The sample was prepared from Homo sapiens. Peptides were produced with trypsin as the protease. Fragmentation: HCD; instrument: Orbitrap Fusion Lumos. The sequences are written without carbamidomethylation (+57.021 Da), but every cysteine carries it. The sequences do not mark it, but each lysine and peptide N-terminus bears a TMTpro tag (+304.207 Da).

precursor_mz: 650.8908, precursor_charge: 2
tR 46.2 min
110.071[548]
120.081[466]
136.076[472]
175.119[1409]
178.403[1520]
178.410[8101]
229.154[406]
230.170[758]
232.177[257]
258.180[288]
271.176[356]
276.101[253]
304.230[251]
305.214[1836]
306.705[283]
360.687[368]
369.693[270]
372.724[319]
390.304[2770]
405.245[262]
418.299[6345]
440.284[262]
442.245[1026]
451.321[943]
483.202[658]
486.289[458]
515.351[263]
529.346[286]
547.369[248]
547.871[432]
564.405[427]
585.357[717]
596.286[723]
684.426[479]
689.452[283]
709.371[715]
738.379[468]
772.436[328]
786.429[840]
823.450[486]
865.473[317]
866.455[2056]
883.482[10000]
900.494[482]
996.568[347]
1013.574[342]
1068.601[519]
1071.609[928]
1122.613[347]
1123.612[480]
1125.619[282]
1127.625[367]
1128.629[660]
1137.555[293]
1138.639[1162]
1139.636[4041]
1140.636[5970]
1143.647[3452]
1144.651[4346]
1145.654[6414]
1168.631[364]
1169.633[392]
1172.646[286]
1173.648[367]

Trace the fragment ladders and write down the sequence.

Neutral precursor mass: 1299.767 Da, from m/z 650.8908 at charge 2+.

The y series is read from the C-terminus and starts from water plus a proton (19.018):
y1 175.119: +156.101 = R
y? 529.346: +354.227 = a stretch of undetermined residues
y? 786.429: +257.083 = maybe C(+57.02) + P, or E + Q; order not shown
y? 883.482: +97.053 = P
Step from the last y ion to MH+: 417.29 = L/I with the terminal +304.21

b ladder, read from the N-terminal end, beginning with a proton (1.007):
b1 418.299: +417.292 = L/I with the terminal +304.21
b2 515.351: +97.052 = P
b4 772.436: +257.085 = maybe C(+57.02) + P, or E + Q; order not shown
b5 900.494: +128.058 = Q
b6 1013.574: +113.080 = L/I
From the last b ion up to MH+ less water: 269.19 = maybe L/I + R; order not shown

From b 1013.574, y 175.119 and the neutral mass: 113.09 = L/I

Combined: LP(257.085 Da)QLLR. These steps give only the mass of each gap. L = Leu or Ile.

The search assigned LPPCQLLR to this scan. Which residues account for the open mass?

257.085: PC(cam), 257.083 by calculation
Total: 1299.766 Da calculated, 1299.767 Da from the precursor.

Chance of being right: 0.98
Ions assigned: {"y(1) +R": 175.119, "y(4) +QLL": 529.346, "y(6) +PC": 786.429, "y(7) +P": 883.482, "y(7)^2+": 442.245, "b(1) +L": 418.299, "b(2) +P": 515.351, "b(4) +PC": 772.436, "b(5) +Q": 900.494, "b(6) +L": 1013.574, "y(2)-17": 271.176, "y(7)-17": 866.455, "a(1)": 390.304, "internal-PPCQ": 483.202, "internal-PPCQL": 596.286, "internal-PPCQLL": 709.371, "intact tag": 305.214}